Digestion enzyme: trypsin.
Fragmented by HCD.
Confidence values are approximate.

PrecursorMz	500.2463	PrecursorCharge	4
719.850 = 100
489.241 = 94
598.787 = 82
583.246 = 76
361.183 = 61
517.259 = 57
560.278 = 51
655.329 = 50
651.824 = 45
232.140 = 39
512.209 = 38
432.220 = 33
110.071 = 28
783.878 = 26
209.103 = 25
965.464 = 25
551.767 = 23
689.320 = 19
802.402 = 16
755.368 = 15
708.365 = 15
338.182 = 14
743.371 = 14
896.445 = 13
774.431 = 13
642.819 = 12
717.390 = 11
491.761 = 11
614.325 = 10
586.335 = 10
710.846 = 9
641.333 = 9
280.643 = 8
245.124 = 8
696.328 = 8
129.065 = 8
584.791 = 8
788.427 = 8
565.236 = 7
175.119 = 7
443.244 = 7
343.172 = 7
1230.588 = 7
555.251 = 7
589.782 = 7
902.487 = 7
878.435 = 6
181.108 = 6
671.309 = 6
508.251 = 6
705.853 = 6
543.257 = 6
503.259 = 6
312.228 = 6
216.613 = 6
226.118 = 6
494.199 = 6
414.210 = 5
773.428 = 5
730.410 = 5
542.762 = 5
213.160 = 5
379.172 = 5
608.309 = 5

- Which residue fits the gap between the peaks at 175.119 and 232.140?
  Measured gap 57.021 versus residue mass 57.021: a match to glycine (G).

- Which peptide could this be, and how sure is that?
  HASTDALSLHYIEAGAEGR, high, 99%

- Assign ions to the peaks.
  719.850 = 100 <b(13) 2+>
489.241 = 94 <y(5)>
598.787 = 82 <b(11) 2+>
583.246 = 76 <b(6)>
361.183 = 61 <y(3)>
517.259 = 57 <b(10) 2+>
560.278 = 51 <y(6)>
655.329 = 50 <b(12) 2+>
651.824 = 45 <y(12) 2+>
232.140 = 39 <y(2)>
512.209 = 38 <b(5)>
432.220 = 33 <y(4)>
110.071 = 28 <immonium H>
783.878 = 26 <b(15) 2+>
209.103 = 25 <b(2)>
965.464 = 25 <y(9)>
551.767 = 23 <y(10) 2+>
689.320 = 19 <y(7)>
802.402 = 16 <y(8)>
755.368 = 15 <b(14) 2+>
708.365 = 15 <y(13) 2+>
338.182 = 14 <int. SLH>
743.371 = 14 <?>
896.445 = 13 <b(9)>
774.431 = 13 <?>
642.819 = 12 <y(12)-H2O 2+>
717.390 = 11 <?>
491.761 = 11 <?>
614.325 = 10 <?>
586.335 = 10 <?>
710.846 = 9 <b(13)-H2O 2+>
641.333 = 9 <?>
280.643 = 8 <y(6) 2+>
245.124 = 8 <y(5) 2+>
696.328 = 8 <b(7)>
129.065 = 8 <int. AG>
584.791 = 8 <?>
788.427 = 8 <?>
565.236 = 7 <b(6)-H2O>
175.119 = 7 <y(1)>
443.244 = 7 <?>
343.172 = 7 <y(3)-H2O>
1230.588 = 7 <?>
555.251 = 7 <a(6)>
589.782 = 7 <b(11)-H2O 2+>
902.487 = 7 <?>
878.435 = 6 <b(9)-H2O>
181.108 = 6 <a(2)>
671.309 = 6 <y(7)-H2O>
508.251 = 6 <b(10)-H2O 2+>
705.853 = 6 <?>
543.257 = 6 <y(6)-NH3>
503.259 = 6 <?>
312.228 = 6 <?>
216.613 = 6 <y(4) 2+>
226.118 = 6 <?>
494.199 = 6 <b(5)-H2O>
414.210 = 5 <y(4)-H2O>
773.428 = 5 <?>
730.410 = 5 <?>
542.762 = 5 <y(10)-H2O 2+>
213.160 = 5 <?>
379.172 = 5 <b(4)-H2O>
608.309 = 5 <y(11) 2+>

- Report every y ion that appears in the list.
  y1, y2, y3, y4, y5, y6, y7, y8, y9, y10, y11, y12 and y13.

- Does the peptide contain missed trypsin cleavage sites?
  None present.

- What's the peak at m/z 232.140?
  Peak m/z 232.140 -> y(2): the last 2 residues (GR), charge 1+.